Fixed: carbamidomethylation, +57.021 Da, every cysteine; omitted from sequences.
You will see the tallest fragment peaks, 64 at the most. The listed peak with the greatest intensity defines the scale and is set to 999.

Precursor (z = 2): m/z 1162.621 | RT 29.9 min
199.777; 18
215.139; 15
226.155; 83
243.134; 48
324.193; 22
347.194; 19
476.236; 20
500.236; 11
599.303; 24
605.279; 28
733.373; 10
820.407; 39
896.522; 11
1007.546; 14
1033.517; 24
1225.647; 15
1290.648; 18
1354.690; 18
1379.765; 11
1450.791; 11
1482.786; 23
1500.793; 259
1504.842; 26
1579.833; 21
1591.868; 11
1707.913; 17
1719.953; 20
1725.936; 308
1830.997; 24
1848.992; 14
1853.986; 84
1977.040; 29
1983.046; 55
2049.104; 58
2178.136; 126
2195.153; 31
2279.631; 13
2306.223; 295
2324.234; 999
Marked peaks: a2 (215.139), internal PK (226.155), b2 (243.134), b3-H2O (324.193), y3 (347.194), y4 (476.236), b6 (599.303), y5 (605.279), y6 (733.373), y7 (820.407), y9 (1033.517), y11 (1290.648), y13-H2O (1482.786), y13 (1500.793), b14 (1504.842), b15 (1591.868), y15-H2O (1707.913), b16 (1719.953), y15 (1725.936), b17-H2O (1830.997), b17 (1848.992), y17 (1853.986), y18 (1983.046), b19 (2049.104), b20 (2178.136), parent (2324.234)
Top hit: ELVEGAPKPLKENVSKEEAEK (prob. 0.99)
Modifications: none
Molecular formula: C101H170N26O36
Share of listed intensity explained: 83%
Neutral mass: 2323.227 Da

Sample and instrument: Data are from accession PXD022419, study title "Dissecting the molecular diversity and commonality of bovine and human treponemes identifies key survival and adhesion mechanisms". Experimental condition: organism: Treponema phagedenis; material: cell pellet. Proteolysis was carried out with trypsin. Measurements were performed with Q Exactive as the instrument.